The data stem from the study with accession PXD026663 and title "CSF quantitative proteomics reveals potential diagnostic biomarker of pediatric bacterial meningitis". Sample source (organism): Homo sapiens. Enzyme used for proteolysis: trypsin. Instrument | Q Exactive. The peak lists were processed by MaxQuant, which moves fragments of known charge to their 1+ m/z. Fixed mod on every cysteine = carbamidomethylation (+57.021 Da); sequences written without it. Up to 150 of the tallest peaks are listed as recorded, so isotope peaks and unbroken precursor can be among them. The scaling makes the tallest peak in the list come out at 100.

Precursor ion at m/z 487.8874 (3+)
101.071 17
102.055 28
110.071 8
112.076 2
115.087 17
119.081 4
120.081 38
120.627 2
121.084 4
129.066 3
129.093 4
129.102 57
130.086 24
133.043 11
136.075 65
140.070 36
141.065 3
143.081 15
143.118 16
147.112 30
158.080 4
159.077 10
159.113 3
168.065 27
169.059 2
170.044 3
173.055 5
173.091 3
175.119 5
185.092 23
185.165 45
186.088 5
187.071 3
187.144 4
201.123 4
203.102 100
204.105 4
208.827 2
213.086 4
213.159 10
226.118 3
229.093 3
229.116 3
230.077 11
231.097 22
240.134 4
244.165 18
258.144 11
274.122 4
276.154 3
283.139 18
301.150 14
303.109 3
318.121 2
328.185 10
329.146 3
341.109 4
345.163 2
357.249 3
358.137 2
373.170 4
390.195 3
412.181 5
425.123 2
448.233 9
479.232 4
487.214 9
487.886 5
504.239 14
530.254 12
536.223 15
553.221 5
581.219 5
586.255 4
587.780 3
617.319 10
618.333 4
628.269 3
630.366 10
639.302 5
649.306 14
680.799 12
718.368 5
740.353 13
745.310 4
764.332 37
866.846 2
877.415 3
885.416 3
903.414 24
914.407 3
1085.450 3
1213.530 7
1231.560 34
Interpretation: TEGDGVYTLNNEK, carrying a sodium ion in place of a proton (+21.982 Da) at an undetermined site (fairly high, 90%)
Taxon: Homo sapiens
Assignments:
* 147.112 = y(1)
* 276.154 = y(2)
* 390.195 = y(3)
* 504.239 = y(4)
* 617.319 = y(5)
* 718.368 = y(6)
* 1231.560 = y(11)
* 680.799 = y(12)^2
* 231.097 = b(2)
* 425.123 = b(4)
* 581.219 = b(6)
* 129.102 = y(1)-18
* 130.086 = y(1)-17
* 258.144 = y(2)-18
* 373.170 = y(3)-17
* 1213.530 = y(11)-18
* 213.086 = b(2)-18
* 203.102 = a(2)
* 553.221 = a(6)
* 487.886 = p^3
* 358.137 = int NNE
* 102.055 = Imm-E
* 136.075 = Imm-Y
* 204.105 = a(2) 13C